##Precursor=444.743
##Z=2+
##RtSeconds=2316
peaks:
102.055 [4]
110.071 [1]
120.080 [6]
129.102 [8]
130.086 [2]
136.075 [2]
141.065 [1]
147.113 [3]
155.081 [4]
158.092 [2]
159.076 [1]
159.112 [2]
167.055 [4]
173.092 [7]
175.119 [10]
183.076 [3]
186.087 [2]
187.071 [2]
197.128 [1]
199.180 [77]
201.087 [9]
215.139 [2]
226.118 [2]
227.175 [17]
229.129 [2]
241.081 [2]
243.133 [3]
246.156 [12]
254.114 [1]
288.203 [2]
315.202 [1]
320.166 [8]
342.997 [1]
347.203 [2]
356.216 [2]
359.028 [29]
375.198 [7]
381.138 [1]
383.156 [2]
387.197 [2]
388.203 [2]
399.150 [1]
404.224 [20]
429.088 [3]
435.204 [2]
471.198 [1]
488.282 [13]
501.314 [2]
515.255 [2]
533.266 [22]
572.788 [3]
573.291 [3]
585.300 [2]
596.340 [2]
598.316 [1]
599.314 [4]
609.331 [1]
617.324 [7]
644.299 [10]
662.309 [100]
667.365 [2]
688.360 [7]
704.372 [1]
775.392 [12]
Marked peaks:
175.119 y1 +R
246.156 y2 +A
347.203 y3 +T
404.224 y4 +G
533.266 y5 +E
662.309 y6 +E
775.392 y7 +I
388.203 y7++
227.175 b2 +LI
356.216 b3 +E
158.092 y1-NH3
229.129 y2-NH3
387.197 y4-NH3
515.255 y5-H2O
644.299 y6-H2O
199.180 a2
141.065 GT-H2O internal
155.081 TA-H2O internal
159.076 GT internal
173.092 TA internal
187.071 EG internal
215.139 IE-CO internal
243.133 IE internal
102.055 immonium E
Peptide call: LIEEGTAR - 99%
Modifications: none
Molecular formula: C37H65N11O14
Theoretical neutral mass: 887.4712 Da
Share of listed intensity explained: 66%
Backbone bonds with an ion: 7 of 7
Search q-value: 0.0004
Organism: Enterocloster citroniae
Stretches of unproven order: none

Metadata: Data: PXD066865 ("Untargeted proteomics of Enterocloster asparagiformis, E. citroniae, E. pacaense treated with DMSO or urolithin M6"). The sample: material: cell lysate; treatment: vehicle (DMSO); time: 4 h. The protease used was trypsin. Instrument used: Orbitrap Fusion.